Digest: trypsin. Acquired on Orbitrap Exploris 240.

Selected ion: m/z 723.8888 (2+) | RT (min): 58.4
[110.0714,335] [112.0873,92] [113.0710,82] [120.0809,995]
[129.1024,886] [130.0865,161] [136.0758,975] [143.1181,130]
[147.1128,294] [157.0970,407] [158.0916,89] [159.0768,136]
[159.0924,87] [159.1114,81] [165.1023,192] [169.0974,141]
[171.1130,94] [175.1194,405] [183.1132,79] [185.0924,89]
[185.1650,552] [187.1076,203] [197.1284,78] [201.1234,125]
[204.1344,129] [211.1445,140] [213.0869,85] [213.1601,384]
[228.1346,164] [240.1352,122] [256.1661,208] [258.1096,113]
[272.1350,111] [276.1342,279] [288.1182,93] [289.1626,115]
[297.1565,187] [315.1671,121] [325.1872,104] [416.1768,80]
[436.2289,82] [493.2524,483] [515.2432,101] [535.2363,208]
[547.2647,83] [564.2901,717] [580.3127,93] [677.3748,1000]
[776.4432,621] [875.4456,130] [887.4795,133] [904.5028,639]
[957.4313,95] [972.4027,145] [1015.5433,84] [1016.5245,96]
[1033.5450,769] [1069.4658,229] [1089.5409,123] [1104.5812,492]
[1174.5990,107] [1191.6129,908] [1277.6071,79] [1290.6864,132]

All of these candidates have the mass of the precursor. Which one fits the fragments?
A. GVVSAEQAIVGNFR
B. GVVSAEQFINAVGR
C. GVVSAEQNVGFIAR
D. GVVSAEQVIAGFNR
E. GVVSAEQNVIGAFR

Best fit: D

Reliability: 0.99
Peak assignments: 677.3748 y6, 120.0809 immonium F, 1191.6129 y11, 129.1024 a2, 1033.5450 y9, 564.2901 y5, 904.5028 y8, 776.4432 y7, 185.1650 internal VI-CO, 1104.5812 y10, 493.2524 y4, 157.0970 b2, 175.1194 y1, 213.1601 internal VI, 276.1342 internal AGF, 256.1661 b3, 187.1076 internal VS, 228.1346 internal QV, 169.0974 internal VS-H2O, 159.0768 internal SA, 887.4795 y8-NH3, 1290.6864 y12, 289.1626 y2, 258.1096 internal EQ, 272.1350 y2-NH3, 325.1872 b4-H2O, 1016.5245 y9-NH3, 288.1182 internal SAE, 112.0873 immonium R-NH3, 158.0916 y1-NH3, 1015.5433 y9-H2O, 547.2647 y5-NH3, 436.2289 y3, 159.1114 internal VS-CO, 416.1768 internal SAEQ